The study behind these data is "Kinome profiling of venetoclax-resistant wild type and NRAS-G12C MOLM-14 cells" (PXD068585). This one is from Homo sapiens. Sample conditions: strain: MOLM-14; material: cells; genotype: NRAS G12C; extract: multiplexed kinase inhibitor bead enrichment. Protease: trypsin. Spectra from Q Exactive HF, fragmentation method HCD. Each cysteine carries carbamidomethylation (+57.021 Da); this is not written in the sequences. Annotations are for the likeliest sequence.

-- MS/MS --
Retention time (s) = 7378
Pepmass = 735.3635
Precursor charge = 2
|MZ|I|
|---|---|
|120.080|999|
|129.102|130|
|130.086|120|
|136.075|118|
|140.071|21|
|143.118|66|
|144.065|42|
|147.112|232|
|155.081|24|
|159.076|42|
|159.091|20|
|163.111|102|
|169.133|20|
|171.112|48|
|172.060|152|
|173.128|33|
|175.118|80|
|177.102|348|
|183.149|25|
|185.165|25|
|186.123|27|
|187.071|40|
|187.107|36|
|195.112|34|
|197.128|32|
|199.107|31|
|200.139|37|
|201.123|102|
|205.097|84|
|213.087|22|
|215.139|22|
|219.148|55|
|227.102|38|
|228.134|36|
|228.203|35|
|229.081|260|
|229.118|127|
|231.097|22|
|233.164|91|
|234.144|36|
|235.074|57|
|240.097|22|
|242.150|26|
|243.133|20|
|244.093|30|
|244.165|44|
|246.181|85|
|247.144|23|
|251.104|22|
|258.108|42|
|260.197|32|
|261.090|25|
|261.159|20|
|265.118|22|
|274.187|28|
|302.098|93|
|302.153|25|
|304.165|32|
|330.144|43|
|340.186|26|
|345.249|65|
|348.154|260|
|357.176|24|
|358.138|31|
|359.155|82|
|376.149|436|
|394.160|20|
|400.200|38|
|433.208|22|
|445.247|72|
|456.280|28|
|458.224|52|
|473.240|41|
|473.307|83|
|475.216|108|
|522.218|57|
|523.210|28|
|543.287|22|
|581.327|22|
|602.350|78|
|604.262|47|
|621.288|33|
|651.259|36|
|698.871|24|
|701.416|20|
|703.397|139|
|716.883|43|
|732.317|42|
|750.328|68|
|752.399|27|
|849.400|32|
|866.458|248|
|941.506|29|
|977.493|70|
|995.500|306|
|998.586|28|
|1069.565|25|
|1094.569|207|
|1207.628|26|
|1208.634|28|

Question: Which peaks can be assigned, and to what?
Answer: 147.112 y(1), 246.181 y(2), 345.249 y(3), 473.307 y(4), 602.350 y(5), 703.397 y(6), 866.458 y(7), 995.500 y(8), 1094.569 y(9), 172.060 b(1), 229.081 b(2), 376.149 b(3), 475.216 b(4), 604.262 b(5), 129.102 y(1)-18, 130.086 y(1)-17, 456.280 y(4)-17, 977.493 y(8)-18, 358.138 b(3)-18, 144.065 a(1), 348.154 a(3), 177.102 GF-28 internal, 200.139 QV-28 internal, 201.123 VE-28 internal, 205.097 GF internal, 213.087 TE-18 internal, 219.148 FV-28 internal, 228.134 QV internal, 229.118 VE internal, 231.097 TE internal, 240.097 EQ-18 internal, 247.144 FV internal, 258.108 EQ internal, 265.118 YT internal, 304.165 GFV internal, 357.176 EQV internal, 359.155 TEQ internal, 394.160 EYT internal, 433.208 GFVE internal, 458.224 TEQV internal, 522.218 YTEQ internal, 120.080 Imm-F, 136.075 Imm-Y

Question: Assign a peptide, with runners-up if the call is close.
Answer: [+42.0106]-EGFVEYTEQVVK, probability 90%

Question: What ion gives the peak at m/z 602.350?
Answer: That's y(5) at m/z 602.350, in other words the last 5 residues (EQVVK), charge 1+.

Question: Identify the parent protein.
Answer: Importin-5 (IPO5, O00410), residues 694 to 705 (not unique: other genes encoding it, 1).

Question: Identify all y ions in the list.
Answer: y1, y2, y3, y4, y5, y6, y7, y8 and y9.